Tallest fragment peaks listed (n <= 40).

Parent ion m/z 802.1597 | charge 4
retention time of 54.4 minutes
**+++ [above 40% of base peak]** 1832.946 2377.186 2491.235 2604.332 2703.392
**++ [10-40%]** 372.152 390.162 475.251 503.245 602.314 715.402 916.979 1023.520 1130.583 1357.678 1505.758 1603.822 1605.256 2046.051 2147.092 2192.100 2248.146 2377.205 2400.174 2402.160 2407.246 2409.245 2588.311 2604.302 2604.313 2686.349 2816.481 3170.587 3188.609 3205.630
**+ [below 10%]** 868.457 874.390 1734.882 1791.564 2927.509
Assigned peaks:
874.39,y7
1130.58,y9
1505.76,y12
1832.95,y15
916.98,y15++
2046.05,y17
1023.52,y17++
2147.09,y18
2248.15,y19
2377.19,y20
2491.24,y21
2604.31,y22
2703.39,y23
2816.48,y24
390.16,b4
503.25,b5
602.31,b6
715.40,b7
2686.35,y23-NH3
2927.51,y25-NH3
372.15,b4-H2O
475.25,a5
3205.63,parent
Putative peptide: SSSQIVLNETTNVVEVFIDKKPM(ox)PC(cam)PTR - strong, 90%
Modified residues: oxidation on M23 and carbamidomethylation on C25; Molecular formula: C138H229N37O46S2; Calculated mass: 3204.6159 Da; Precursor mass error: -1.9 ppm; Intensity explained: 70%; Cleavages seen: 12 of 27

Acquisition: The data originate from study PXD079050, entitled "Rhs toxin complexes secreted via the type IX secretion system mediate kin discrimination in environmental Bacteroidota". Sample source (organism): Chryseobacterium nematophagum. Recorded for this sample: material: culture supernatant (secreted proteins); genotype: wild type; time: overnight culture; extract: TCA precipitation. Peptides were generated by digestion with trypsin. The instrument used was timsTOF HT.